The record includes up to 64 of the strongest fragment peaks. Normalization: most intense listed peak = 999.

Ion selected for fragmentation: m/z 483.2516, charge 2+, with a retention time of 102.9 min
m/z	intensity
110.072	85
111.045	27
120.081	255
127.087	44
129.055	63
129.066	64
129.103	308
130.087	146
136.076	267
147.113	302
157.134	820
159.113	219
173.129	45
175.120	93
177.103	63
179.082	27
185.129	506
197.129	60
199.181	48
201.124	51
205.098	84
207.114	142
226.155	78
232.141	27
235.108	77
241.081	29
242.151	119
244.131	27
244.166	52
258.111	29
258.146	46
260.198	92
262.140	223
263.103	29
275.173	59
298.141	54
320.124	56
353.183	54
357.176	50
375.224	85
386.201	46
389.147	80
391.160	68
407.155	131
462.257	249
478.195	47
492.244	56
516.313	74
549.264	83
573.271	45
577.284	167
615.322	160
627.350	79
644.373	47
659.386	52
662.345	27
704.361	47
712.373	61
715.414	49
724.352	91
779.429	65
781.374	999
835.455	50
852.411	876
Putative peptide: IAGFDSIDK
Confidence in the match: very high
Calculated monoisotopic mass: 964.4866 Da
Precursor mass error: +2.2 ppm
Bond coverage: 8 of 8
Order taken from the database: none
Peaks accounted for:
781.374 → y_7
852.411 → y_8
157.134 → a_2
185.129 → b_2
129.103 → y_1-H2O
147.113 → y_1
120.081 → immonium F
462.257 → y_4
262.140 → y_2
577.284 → y_5
130.087 → y_1-NH3
407.155 → internal-GFDS
242.151 → b_3
724.352 → y_6
375.224 → y_3
205.098 → internal-GF
235.108 → internal-FD-CO
391.160 → internal-AGFD
129.066 → internal-AG
177.103 → internal-GF-CO
320.124 → internal-GFD
201.124 → internal-SI
704.361 → b_7
573.271 → b_6-H2O
173.129 → internal-SI-CO
263.103 → internal-FD
244.131 → y_2-H2O

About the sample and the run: Sample from Homo sapiens. Sample details: strain: HEK293T; material: cells; method: Q Exactive, data-dependent MS/MS. Digest: trypsin. Fragmentation = HCD.